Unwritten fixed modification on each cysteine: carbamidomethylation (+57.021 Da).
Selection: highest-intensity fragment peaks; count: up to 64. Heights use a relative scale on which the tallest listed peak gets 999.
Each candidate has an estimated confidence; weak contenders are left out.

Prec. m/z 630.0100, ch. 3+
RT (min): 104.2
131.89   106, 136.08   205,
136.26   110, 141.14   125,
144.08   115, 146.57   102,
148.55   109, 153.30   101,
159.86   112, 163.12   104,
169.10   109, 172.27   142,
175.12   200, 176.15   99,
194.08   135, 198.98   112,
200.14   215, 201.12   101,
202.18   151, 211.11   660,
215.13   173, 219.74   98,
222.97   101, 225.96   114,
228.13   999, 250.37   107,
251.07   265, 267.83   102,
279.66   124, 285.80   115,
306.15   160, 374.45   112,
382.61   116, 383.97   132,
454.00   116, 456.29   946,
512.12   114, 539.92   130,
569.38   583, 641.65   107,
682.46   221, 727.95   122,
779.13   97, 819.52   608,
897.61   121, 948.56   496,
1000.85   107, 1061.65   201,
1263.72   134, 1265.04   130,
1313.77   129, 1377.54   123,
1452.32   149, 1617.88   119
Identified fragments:
y1: 175.12
y4: 456.29
y5: 569.38
y6: 682.46
y7: 819.52
y8: 948.56
y9: 1061.65
y11: 1263.72
b2: 228.13
b2-NH3: 211.11
a2: 200.14
int PA: 169.10
int SFA: 306.15
Imm-Y: 136.08
Putative peptide: VQYSFAMLEHLLPAIR, 0.99
Mods: none; Monoisotopic mass: 1887.0077 Da; Explained intensity: 54%; Observed mass: 1887.008 Da

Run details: enzyme=trypsin. Run on Q Exactive.